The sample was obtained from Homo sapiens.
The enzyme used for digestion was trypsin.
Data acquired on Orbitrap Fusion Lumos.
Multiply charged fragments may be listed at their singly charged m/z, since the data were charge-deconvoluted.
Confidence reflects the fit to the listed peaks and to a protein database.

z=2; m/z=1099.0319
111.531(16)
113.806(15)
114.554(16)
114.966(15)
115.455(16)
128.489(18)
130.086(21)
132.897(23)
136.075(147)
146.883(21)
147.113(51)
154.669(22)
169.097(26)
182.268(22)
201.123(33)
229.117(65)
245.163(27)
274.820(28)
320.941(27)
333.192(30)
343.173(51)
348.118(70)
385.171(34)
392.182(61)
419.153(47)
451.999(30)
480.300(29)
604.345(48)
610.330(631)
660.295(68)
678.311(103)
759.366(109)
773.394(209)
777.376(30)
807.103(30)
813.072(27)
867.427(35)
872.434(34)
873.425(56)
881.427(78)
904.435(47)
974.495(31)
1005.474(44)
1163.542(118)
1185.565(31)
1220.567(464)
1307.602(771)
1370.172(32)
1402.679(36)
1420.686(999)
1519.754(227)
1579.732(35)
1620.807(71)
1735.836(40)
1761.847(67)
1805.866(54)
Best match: DLYANTVLSGGTTMYPGIAD(-18.01)R [0.85]
Calculated mass: 2196.0521 Da
Precursor error: -1.3 ppm
Share of listed intensity explained: 80%
Bonds covered: 13 of 20
Order not fixed by the main ion series: D1-L2, A4-N5, G11-T12, P16-I18, A19-R21
Fragment ions:
* 136.075 = Y immonium
* 201.123 = a2
* 229.117 = b2
* 343.173 = y3
* 392.182 = b3
* 610.330 = y6
* 660.295 = b6-H2O
* 678.311 = b6
* 759.366 = b7-H2O
* 773.394 = y7
* 777.376 = b7
* 873.425 = b8-NH3
* 904.435 = y8
* 1005.474 = y9
* 1163.542 = y11
* 1220.567 = y12
* 1307.602 = y13
* 1402.679 = y14-H2O
* 1420.686 = y14
* 1519.754 = y15
* 1620.807 = y16
* 1805.866 = y18